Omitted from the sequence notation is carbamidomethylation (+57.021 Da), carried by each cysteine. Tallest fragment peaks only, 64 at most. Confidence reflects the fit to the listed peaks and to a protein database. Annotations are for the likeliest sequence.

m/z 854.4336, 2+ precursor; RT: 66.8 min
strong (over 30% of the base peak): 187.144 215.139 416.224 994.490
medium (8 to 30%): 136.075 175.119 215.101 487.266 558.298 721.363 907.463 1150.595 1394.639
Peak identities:
136.08 imm(Y)
175.12 y1
187.14 a2
215.10 int. VD
215.14 b2
416.22 y4
487.27 y5
558.30 y6
721.36 y7
907.46 y9
994.49 y10
1150.60 y12
1394.64 y14
Sequences that fit: {"TIVDEGVSSVYAAPGSR": "99%"}
Modifications: none
Formula: C73H118N20O27
Monoisotopic mass: 1706.8475 Da
Cleavages seen: 10 of 16
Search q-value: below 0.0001
Neutral mass: 1706.853 Da

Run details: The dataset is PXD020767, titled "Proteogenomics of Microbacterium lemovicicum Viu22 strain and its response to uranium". The sample was obtained from Microbacterium sp. LEw-1055. The sample: strain: Viu22. Proteolysis was carried out with trypsin. The data come from Q Exactive HF.